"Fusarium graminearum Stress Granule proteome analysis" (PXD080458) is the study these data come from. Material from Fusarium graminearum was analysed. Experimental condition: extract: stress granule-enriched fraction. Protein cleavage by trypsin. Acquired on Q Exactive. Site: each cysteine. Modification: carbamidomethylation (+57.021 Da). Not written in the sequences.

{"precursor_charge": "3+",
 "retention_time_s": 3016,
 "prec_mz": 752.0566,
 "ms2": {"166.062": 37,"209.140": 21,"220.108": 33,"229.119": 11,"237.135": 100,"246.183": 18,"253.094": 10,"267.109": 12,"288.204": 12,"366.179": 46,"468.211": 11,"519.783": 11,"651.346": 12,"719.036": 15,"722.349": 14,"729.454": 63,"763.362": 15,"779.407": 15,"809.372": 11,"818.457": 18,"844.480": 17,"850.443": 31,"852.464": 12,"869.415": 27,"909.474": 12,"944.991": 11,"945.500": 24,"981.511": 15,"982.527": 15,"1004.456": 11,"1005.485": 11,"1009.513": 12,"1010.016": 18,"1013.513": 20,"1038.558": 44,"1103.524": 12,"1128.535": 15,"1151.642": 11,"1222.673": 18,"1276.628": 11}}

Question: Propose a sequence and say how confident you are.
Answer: VHEAN(+0.98)GLFYAIGHDPATTLVK
Posterior probability: 85%
Competing matches: other (15%)

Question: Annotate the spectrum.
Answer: a2 = 209.14, b2 = 237.14, y2 = 246.18, internal HD = 253.09, internal HE = 267.11, b3 = 366.18, y10^2 = 519.78, y20^3 = 719.04, b7 = 722.35, y7 = 729.45, b14^2 = 763.36, y8 = 844.48, b8 = 869.42, y17^2 = 909.47, y18^2 = 944.99, y18^2+i = 945.50, y19^2 = 1009.51, y19^2+i = 1010.02, y10 = 1038.56, b10 = 1103.52, y11 = 1151.64, y12 = 1222.67